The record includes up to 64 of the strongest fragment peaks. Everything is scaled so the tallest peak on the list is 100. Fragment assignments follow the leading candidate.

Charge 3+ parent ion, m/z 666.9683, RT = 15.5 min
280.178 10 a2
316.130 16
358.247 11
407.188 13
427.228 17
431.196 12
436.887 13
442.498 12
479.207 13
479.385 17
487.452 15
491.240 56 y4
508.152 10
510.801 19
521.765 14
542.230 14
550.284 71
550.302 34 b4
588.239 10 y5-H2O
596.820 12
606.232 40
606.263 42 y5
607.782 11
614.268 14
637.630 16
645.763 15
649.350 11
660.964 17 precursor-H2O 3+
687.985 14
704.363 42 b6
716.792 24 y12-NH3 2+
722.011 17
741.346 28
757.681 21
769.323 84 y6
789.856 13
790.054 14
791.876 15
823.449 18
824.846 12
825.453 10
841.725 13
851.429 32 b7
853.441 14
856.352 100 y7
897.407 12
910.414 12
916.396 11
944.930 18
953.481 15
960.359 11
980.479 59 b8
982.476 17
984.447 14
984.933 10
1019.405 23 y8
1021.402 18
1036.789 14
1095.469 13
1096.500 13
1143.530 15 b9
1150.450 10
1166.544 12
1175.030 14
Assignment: [+57.0215]-LHLEPGFEYSYDC[+57.0215]GVR, probability 0.30 or LH[+57.0215]LEPGFEYSYDC[+57.0215]GVR, probability 0.25 or LHLE[+57.0215]PGFEYSYDC[+57.0215]GVR, probability 0.15
The fragments leave the site open.
Precursor neutral mass: 1997.883 Da

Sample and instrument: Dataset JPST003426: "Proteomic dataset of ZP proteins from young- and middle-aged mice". Species: Mus musculus. The proteins underwent trypsin digestion.